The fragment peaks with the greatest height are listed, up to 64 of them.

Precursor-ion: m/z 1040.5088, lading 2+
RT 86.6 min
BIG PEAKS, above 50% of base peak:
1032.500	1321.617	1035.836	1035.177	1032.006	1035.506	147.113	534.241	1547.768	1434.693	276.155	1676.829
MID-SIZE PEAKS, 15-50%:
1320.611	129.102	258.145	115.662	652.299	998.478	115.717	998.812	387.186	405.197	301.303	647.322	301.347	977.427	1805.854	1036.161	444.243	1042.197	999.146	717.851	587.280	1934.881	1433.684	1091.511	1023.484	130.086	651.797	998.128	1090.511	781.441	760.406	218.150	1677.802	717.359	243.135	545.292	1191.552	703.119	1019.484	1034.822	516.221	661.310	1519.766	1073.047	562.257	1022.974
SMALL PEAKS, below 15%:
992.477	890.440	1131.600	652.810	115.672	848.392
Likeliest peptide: RFEETGQELTELLEEEK
Conf.: 99%
Elemental formula: C89H142N22O35
Calculated mass: 2079.0008 Da
Explained intensity: 43%
Cleavages seen: 11 of 16
Precursor neutral mass: 2079.003 Da
Annotation:
129.10	y1-H2O
130.09	y1-NH3
147.11	y1
258.15	y2-H2O
276.16	y2
387.19	y3-H2O
405.20	y3
516.22	y4-H2O
534.24	y4
562.26	b4
587.28	b10-H2O²⁺
647.32	y5
651.80	b11-H2O²⁺
652.30	b11-NH3²⁺
717.36	b12²⁺
760.41	y6
848.39	b7
977.43	b8
1032.01	parent-NH3²⁺
1032.50	parent-NH3²⁺+i
1090.51	b9
1091.51	b9+i
1191.55	b10
1320.61	b11
1433.68	b12

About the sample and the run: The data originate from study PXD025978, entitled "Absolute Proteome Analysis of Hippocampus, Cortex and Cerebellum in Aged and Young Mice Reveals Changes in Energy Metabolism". Species sampled: Mus musculus. Recorded for this sample: strain: C57BL/10J; extract: SDS lysate, MED FASP LysC and trypsin digest. For digestion, trypsin was used. Fragmentation was carried out by HCD, with Q Exactive HF as the instrument.